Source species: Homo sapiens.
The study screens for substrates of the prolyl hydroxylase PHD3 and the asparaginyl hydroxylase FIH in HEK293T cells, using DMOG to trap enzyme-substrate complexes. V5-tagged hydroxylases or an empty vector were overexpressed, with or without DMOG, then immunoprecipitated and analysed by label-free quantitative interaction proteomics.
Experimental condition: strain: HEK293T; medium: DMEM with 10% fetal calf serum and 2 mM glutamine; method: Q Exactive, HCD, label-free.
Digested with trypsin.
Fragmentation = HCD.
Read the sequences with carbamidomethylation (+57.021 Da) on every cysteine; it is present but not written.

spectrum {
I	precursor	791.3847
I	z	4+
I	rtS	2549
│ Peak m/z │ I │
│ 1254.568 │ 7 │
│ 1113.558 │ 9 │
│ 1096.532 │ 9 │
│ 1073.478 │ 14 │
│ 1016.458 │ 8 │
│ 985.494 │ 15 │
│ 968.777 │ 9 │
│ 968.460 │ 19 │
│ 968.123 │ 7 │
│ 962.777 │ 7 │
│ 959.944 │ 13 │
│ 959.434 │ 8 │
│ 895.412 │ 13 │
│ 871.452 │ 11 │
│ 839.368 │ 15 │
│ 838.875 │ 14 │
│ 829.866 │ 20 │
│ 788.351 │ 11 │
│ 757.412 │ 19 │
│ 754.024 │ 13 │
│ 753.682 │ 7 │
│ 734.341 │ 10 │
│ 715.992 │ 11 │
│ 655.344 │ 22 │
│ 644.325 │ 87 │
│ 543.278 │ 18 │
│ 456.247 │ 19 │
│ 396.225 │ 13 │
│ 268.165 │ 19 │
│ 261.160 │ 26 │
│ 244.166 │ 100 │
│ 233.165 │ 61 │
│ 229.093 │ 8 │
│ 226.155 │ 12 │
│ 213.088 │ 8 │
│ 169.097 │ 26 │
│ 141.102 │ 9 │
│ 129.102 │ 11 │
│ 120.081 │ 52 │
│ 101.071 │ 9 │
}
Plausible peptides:
  FLPAVQSSSFASSTHCQTLQNNITSPDPK	90%
PTMs: only the fixed ones
Elemental formula: C136H212N38O47S
Calculated mass: 3161.5088 Da
Assignments:
244.166,y2
644.325,y6
233.165,a2
120.081,imm F
261.160,b2
169.097,internal PA
655.344,y12-H2O^2
456.247,y4
757.412,y7
268.165,internal PAV
968.460,y9-NH3
543.278,y5
985.494,y9
396.225,internal PAVQ
959.944,b18-H2O^2
226.155,y2-H2O
129.102,y1-H2O
871.452,y8
1096.532,y10-NH3
141.102,internal PA-CO
1113.558,y10
101.071,imm Q
229.093,internal NN
213.088,internal PD
968.123,y27^3